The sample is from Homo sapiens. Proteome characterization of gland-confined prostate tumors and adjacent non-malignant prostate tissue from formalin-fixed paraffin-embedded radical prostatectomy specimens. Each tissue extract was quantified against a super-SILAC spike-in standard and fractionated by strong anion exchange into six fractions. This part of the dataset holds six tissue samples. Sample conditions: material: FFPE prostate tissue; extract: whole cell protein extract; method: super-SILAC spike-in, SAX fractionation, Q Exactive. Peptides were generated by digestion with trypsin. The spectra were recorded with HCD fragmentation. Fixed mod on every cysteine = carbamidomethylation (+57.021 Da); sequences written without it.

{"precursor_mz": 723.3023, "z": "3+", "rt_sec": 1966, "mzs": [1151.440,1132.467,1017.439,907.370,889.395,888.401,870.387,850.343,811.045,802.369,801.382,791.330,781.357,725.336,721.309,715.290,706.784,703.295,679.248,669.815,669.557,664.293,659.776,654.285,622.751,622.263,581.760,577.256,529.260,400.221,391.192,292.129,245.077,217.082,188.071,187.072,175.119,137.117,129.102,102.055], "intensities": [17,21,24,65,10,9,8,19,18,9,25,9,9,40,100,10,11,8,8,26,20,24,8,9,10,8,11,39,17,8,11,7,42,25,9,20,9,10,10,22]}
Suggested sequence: KGDVEGSQSQ(+0.98)DEGEGSGESER, probability 0.95 or KGDVEGSQ(+0.98)SQDEGEGSGESER, probability 0.05
PTMs: deamidation on Q10; Precursor mass error: +3.0 ppm
Fragment matches (best match): 175.119 -> y1 | 391.192 -> y3 | 577.256 -> y5 | 664.293 -> y6 | 721.309 -> y7 | 850.343 -> y8 | 907.370 -> y9 | 1151.440 -> y11 | 400.221 -> b4 | 529.260 -> b5 | 801.382 -> b8 | 888.401 -> b9 | 1017.439 -> b10 | 1132.467 -> b11 | 659.776 -> b13²⁺ | 703.295 -> y7-H2O | 870.387 -> b9-H2O | 622.263 -> b12-H2O²⁺ | 622.751 -> b12-NH3²⁺ | 715.290 -> b14-H2O²⁺ | 187.072 -> internal EG | 217.082 -> internal SQ(+0.98) | 245.077 -> internal Q(+0.98)D | 102.055 -> imm(E)